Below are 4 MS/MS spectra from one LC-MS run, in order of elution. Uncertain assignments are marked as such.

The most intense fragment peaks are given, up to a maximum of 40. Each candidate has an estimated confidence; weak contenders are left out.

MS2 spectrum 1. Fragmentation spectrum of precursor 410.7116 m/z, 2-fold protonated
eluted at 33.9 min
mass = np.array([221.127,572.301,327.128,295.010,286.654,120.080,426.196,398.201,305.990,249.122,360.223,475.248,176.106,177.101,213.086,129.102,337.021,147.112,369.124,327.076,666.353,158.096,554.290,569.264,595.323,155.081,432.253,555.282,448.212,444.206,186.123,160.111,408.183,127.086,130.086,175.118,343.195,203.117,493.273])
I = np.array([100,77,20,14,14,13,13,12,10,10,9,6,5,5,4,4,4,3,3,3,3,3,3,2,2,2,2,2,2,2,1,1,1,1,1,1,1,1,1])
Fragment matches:
* 120.08 = imm F
* 129.10 = y_1-H2O
* 130.09 = y_1-NH3
* 147.11 = y_1
* 213.09 = internal PD
* 221.13 = a_2
* 249.12 = b_2
* 286.65 = y_5(2+)
* 327.13 = internal PDN
* 343.20 = y_3-NH3
* 360.22 = y_3
* 426.20 = internal PDNV
* 475.25 = y_4
* 554.29 = y_5-H2O
* 572.30 = y_5
Assignment: TFPDNVK
Certainty: 0.95
Calculated mass: 819.4127 Da
Mass error: -4.9 ppm
Observed mass: 819.409 Da
Order taken from the database: T1-F2, N5-V6

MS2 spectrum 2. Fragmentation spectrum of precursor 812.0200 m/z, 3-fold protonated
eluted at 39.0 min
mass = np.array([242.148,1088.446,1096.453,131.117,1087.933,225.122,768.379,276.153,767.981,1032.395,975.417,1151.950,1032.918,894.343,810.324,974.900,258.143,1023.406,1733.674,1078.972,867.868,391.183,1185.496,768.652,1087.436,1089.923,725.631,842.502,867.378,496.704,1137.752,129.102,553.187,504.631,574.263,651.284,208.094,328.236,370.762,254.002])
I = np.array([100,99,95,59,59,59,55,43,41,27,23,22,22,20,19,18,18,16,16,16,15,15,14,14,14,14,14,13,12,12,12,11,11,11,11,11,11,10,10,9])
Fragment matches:
* 129.10 = y_1-H2O
* 225.12 = b_2-NH3
* 242.15 = b_2
* 258.14 = y_2-H2O
* 276.15 = y_2
* 391.18 = y_3
* 810.32 = y_13(2+)
* 894.34 = y_7
* 974.90 = y_16(2+)
* 1023.41 = y_17-H2O(2+)
* 1087.44 = y_18-H2O(2+)
* 1087.93 = y_18-NH3(2+)
* 1096.45 = y_18(2+)
* 1151.95 = y_19-NH3(2+)
* 1185.50 = y_9
Assignment: LQQDSEIMESSYKEDQMDEK selected as M+1
Certainty: 0.90
Calculated mass: 2432.0359 Da
Observed mass: 2433.038 Da (M+1 peak)
Order taken from the database: L1-Q2, Q3-D4, S5-I7, M8-S11, Y12-K13, E14-M17, E19-K20

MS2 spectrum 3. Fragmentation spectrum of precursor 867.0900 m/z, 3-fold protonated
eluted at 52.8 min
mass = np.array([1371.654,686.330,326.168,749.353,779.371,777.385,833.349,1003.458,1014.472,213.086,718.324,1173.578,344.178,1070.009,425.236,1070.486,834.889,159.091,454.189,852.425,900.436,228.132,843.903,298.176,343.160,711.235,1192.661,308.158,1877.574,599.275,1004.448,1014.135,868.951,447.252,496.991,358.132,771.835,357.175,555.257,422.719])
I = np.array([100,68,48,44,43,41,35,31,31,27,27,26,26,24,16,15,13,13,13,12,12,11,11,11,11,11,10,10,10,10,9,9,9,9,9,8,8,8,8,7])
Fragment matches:
* 159.09 = imm W
* 213.09 = b_2-H2O
* 228.13 = internal VQ
* 326.17 = b_3-H2O
* 343.16 = internal VQD
* 344.18 = b_3
* 358.13 = internal QDN
* 425.24 = b_4-H2O
* 555.26 = y_4
* 686.33 = b_6
* 718.32 = y_5
* 779.37 = y_13(2+)
* 833.35 = y_6
* 834.89 = y_14-NH3(2+)
* 1003.46 = y_8
* 1014.47 = y_17(2+)
* 1070.01 = y_18-NH3(2+)
* 1371.65 = y_12
Assignment: ETLVQDNIQWPTGLAVDYHNER selected as M+1
Certainty: 0.80
Could also be: ETLVQ[Deamidated]DNIQWPTGLAVDYHNER, probability 0.05
Deamidation and a 13C precursor both add about 1 Da.
Observed mass: 2598.248 Da (M+1 peak)

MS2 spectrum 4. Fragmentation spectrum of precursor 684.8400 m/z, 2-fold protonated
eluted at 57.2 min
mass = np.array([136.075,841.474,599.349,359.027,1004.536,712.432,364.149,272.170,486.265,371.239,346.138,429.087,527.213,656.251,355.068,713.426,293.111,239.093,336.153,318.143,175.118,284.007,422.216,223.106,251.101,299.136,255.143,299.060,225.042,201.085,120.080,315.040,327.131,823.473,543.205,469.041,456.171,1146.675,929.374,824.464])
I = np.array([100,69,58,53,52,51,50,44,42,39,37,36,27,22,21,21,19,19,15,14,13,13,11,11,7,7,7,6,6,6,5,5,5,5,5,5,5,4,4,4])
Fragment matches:
* 136.08 = imm Y
* 175.12 = y_1
* 223.11 = internal SY-CO
* 251.10 = internal SY
* 255.14 = y_2-NH3
* 272.17 = y_2
* 293.11 = internal YE
* 299.14 = internal YY-CO
* 327.13 = internal YY
* 371.24 = y_3
* 456.17 = internal YYE
* 486.27 = y_4
* 543.21 = internal SYYE
* 599.35 = y_5
* 712.43 = y_6
* 841.47 = y_7
* 1004.54 = y_8
Assignment: [Carbamyl]-ASYYEILDVPR
Certainty: 0.99
Calculated mass: 1367.6721 Da
Mass error: -4.9 ppm
Observed mass: 1367.665 Da
Order taken from the database: A1-Y3

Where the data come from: The sample comes from Homo sapiens. Protease for the digest: trypsin. Method used for fragmentation: HCD.